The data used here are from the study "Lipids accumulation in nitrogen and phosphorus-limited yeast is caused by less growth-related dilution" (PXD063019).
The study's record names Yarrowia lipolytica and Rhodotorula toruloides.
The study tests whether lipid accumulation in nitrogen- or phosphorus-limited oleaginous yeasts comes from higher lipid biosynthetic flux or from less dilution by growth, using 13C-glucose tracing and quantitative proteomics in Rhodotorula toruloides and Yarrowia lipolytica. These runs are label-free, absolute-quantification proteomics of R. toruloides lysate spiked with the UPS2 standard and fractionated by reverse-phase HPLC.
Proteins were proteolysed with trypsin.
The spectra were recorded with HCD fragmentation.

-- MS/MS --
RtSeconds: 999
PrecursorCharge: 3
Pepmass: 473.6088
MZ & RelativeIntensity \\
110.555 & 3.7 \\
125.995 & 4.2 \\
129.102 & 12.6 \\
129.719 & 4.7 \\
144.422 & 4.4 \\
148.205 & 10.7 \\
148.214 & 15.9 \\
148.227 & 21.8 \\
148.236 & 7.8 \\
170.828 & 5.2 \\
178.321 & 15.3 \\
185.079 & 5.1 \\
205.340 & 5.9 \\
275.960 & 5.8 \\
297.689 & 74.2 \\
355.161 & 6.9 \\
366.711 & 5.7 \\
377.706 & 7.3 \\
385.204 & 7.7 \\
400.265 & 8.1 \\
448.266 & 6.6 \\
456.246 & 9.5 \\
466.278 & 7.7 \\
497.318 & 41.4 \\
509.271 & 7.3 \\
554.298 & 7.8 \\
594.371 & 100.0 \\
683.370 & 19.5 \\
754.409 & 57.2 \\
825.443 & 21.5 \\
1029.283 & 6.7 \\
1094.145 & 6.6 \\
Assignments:
400.265 → y3 +PRK
594.371 → y5 +PP
297.689 → y5^2
683.370 → b7
754.409 → b8 +A
377.706 → b8^2
825.443 → b9 +A
129.102 → y1-H2O
355.161 → internal PGEA
448.266 → internal PPPR
Call: GTLKPGEAAPPPRK (confidence 0.90)
Chemical formula: C63H107N19O18; Monoisotopic mass: 1417.8041 Da; Explained intensity: 60%; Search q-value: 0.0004; Residues whose order the peaks leave open: G1-E7, P12-K14